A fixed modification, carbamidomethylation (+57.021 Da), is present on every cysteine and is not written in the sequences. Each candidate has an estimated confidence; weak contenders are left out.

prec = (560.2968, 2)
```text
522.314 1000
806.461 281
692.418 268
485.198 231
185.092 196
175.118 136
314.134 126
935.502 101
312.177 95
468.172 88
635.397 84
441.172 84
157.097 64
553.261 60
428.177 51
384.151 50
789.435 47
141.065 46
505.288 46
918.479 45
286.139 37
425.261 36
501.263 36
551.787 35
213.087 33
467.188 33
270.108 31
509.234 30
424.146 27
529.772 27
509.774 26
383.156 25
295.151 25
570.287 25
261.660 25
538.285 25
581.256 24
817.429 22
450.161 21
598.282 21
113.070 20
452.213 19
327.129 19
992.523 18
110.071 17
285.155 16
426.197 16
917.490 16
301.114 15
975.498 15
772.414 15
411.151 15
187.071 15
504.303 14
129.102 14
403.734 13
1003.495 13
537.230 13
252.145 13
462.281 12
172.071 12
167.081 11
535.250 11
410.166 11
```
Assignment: (+26)-TGENGLPIHR
Chance of being right: 0.75
Observed mass: 1118.579 Da
Annotated peaks:
522.314  y4
806.461  y7
692.418  y6
485.198  b5
185.092  b2
175.118  y1
314.134  b3
935.502  y8
312.177  y2
468.172  b5-17
635.397  y5
157.097  a2
428.177  b4
789.435  y7-17
505.288  y4-17
918.479  y8-17
286.139  a3
425.261  y3
551.787  p-17(2+)
467.188  b5-18
295.151  y2-17
570.287  a6
581.256  b6-17
598.282  b6
992.523  y9
110.071  imm(H)
285.155  int(NGL)
917.490  y8-18
301.114  int(GEN)
975.498  y9-17
411.151  b4-17
187.071  int(GE)
504.303  y4-18
403.734  y7(2+)
172.071  int(NG)
167.081  b2-18
410.166  b4-18

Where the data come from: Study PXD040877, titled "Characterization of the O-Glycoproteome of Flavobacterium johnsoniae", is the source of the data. Source organism: Flavobacterium johnsoniae UW101. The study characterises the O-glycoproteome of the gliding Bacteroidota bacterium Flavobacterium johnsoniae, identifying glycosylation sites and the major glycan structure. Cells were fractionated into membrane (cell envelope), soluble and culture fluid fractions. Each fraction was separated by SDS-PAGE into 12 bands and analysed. Enzyme used for proteolysis: trypsin. The instrument used was Orbitrap Fusion Lumos.